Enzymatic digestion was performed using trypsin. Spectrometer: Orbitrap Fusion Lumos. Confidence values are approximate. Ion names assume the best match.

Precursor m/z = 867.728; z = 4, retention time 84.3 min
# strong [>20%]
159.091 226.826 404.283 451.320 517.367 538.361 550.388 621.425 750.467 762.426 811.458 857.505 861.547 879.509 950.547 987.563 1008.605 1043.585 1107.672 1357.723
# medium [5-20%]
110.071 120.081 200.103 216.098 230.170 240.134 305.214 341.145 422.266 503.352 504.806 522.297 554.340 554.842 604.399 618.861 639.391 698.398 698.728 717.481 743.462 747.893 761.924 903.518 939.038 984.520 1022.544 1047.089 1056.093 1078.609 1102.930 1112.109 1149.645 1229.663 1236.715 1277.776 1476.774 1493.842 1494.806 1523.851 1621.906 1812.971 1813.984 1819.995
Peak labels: [(110.071, "H immonium"), (159.091, "W immonium"), (240.134, "int. PAA"), (305.214, "whole tag"), (341.145, "int. PEN"), (404.283, "b_1+"), (517.367, "b_2+"), (522.297, "y_11+++"), (538.361, "y_6++"), (639.391, "y_8++"), (743.462, "b_4+"), (747.893, "b_9++"), (811.458, "y_12++"), (857.505, "b_5+"), (903.518, "y_14++"), (939.038, "y_15++"), (984.520, "y_23+++"), (987.563, "y_16++"), (1043.585, "b_6+"), (1047.089, "y_17-H2O++"), (1056.093, "y_17++"), (1229.663, "b_7+"), (1277.776, "y_8+"), (1357.723, "b_8+"), (1476.774, "b_9-H2O+"), (1493.842, "y_10+"), (1621.906, "y_12+")]
Best hit: (tmtpro)-VLPENWWQHPAALGATDSDIEIIK(tmtpro)R
Assignment confidence: very high
Modifications: a TMTpro tag on the N-terminus and a TMTpro tag on K24
Chemical formula: C146[13C]14H249N37[15N]4O44
Share of listed intensity explained: 46%
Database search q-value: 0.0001
Precursor neutral mass: 3466.883 Da
Residues the ladder does not order: P3-E4, A12-L13, T16-D17, S18-D19, I20-R25
Apparently also in the isolation window: (tmtpro)-VVTLSGFVESQAQAEEAVK(tmtpro)/3 at m/z 867.48, with y_1+ 451.320, b_2+ 503.352, y_2+ 550.388, b_3+ 604.399, y_3+ 621.425, b_4+ 717.481, y_4+ 750.467, y_5+ 879.509, y_6+ 950.547, b_7+ 1008.605, y_7+ 1078.609, b_8+ 1107.672, y_8+ 1149.645, b_9+ 1236.715